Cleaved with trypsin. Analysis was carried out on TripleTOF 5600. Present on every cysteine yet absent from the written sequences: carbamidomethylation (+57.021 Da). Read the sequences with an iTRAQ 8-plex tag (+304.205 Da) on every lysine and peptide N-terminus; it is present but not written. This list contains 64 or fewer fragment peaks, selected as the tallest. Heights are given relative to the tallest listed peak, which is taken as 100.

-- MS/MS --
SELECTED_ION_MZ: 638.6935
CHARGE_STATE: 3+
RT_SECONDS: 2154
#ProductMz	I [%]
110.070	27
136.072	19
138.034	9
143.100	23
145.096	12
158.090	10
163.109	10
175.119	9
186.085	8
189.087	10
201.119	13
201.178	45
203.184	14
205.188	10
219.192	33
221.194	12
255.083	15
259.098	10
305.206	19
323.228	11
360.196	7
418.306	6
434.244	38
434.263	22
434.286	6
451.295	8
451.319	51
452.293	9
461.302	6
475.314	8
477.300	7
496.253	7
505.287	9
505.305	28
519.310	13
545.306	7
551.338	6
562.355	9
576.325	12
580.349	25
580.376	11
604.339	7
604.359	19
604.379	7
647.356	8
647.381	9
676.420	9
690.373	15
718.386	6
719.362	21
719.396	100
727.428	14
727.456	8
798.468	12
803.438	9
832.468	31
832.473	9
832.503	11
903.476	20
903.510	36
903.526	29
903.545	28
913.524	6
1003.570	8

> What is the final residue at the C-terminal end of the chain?
That is lysine (K).

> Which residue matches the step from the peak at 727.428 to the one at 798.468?
Gap 71.040: alanine (A), residue mass 71.037.

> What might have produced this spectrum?
1. EAVDIAVNAFEK	0.99

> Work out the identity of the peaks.
b1 434.263
y1-NH3 434.286
y1 451.319
a2 477.300
b2 505.287
y2-H2O 562.355
y2 580.349
b3 604.359
y9-NH3(2+) 647.356
b4 719.396
y3 727.428
y4 798.468
b5 832.473
b6 903.510